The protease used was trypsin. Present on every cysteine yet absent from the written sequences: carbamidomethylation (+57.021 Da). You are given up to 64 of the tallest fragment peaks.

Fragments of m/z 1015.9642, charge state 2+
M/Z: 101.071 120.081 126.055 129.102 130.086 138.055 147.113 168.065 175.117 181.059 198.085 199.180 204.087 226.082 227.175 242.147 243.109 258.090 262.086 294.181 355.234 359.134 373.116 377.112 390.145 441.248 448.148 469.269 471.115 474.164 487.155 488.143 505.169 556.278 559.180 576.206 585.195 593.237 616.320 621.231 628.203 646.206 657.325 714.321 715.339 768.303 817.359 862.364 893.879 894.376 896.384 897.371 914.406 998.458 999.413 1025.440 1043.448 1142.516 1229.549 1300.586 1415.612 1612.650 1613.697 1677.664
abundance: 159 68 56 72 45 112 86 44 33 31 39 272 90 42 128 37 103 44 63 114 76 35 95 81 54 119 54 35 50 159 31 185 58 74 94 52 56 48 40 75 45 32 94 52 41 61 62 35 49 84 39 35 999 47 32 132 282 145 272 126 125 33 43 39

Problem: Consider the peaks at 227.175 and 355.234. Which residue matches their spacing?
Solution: Gap 128.059: glutamine (Q), residue mass 128.059.

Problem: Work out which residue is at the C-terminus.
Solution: Lysine (K).

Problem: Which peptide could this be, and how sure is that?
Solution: LIQNM(ox)DASVEPCTDFFK (0.99)

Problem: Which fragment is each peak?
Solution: {"914.406": "y7", "1043.448": "y8", "199.180": "a2", "1229.549": "y10", "101.071": "immonium Q", "474.164": "int PCTD", "1142.516": "y9", "1025.440": "y8-H2O", "227.175": "b2", "1300.586": "y11", "1415.612": "y12", "441.248": "y3", "294.181": "y2", "243.109": "int QN", "657.325": "y5", "147.113": "y1", "894.376": "y15-H2O++ isotope", "377.112": "int NM(ox)D", "355.234": "b3", "621.231": "int PCTDF", "556.278": "y4", "129.102": "y1-H2O", "120.081": "immonium F", "262.086": "int NM(ox)", "817.359": "y6", "768.303": "int PCTDFF", "505.169": "int QNM(ox)D", "448.148": "int NM(ox)DA", "390.145": "int QNM(ox)", "893.879": "y15-H2O++", "130.086": "y1-NH3", "258.090": "int PC"}